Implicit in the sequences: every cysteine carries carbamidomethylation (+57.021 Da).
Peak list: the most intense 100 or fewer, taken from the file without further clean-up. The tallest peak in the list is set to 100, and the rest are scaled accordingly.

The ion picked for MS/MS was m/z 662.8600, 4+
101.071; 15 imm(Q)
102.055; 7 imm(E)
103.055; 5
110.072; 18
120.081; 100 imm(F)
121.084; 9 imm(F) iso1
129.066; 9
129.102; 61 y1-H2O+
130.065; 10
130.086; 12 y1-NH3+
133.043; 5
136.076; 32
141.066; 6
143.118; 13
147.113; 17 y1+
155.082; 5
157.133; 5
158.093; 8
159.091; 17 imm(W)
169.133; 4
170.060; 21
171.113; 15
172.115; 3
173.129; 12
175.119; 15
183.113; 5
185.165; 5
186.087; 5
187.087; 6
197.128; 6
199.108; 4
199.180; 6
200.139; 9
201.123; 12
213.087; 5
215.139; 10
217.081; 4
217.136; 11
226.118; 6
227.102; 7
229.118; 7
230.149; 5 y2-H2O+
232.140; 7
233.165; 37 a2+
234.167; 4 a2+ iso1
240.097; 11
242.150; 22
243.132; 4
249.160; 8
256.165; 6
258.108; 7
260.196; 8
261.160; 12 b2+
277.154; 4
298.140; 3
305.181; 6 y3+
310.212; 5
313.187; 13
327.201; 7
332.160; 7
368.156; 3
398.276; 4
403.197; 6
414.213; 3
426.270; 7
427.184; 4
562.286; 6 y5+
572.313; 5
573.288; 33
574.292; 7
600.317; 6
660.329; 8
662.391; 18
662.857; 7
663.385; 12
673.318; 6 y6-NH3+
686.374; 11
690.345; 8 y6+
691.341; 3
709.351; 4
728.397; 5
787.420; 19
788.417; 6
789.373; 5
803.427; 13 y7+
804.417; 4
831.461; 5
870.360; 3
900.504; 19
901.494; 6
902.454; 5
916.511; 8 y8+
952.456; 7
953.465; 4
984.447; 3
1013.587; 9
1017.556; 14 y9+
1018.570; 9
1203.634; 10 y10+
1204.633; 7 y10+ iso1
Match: FLEQQNKVLDTKWTLLQEQGTK at M+1 (strong, 90%)
Mods: none
Molecular formula: C119H191N31O37
Calculated mass: 2646.4017 Da
Cleavages seen: 9 of 21
Neutral mass: 2647.411 Da (M+1 peak)

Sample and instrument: Sample source (organism): Homo sapiens. Proteolysis: trypsin. Fragmentation was done with HCD.